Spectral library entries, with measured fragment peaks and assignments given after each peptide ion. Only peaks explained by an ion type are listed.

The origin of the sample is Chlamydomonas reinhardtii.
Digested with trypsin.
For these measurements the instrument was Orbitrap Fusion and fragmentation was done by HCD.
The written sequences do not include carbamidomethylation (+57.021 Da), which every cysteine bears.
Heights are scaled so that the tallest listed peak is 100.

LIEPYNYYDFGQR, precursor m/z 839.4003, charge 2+
136.076	21	imm Y
175.119	7	y1
199.180	100	a2
227.175	59	b2
233.128	30	int. PY-CO
243.134	7	int. IE
250.118	4	int. YN-CO
261.123	9	int. PY
278.113	12	int. YN
356.218	16	b3
360.198	19	y3
375.166	27	int. PYN
441.176	6	int. YNY
507.267	57	y4
605.269	5	y5-NH3
622.294	31	y5
653.281	4	y10-NH3++
661.793	71	y10++
726.315	12	y11++
768.330	5	y6-NH3
785.357	50	y6
948.422	35	y7
1045.439	6	y8-NH3
1062.463	36	y8
1225.525	11	y9
1322.579	61	y10
1451.622	8	y11
1452.621	10	y11 isotope
Reliability: almost certain, 99%

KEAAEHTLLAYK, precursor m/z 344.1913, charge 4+
110.071	50	imm H
129.102	100	y1-H2O
130.086	68	y1-NH3
136.076	78	imm Y
147.113	94	y1
310.176	78	y2
325.150	35	b6-NH3++
329.181	16	b3
333.664	58	b6++
375.182	90	b7-H2O++
381.213	78	y3
384.188	67	b7++
512.234	17	b5-NH3
529.261	33	b5
666.320	32	b6
Reliability: almost certain, 99%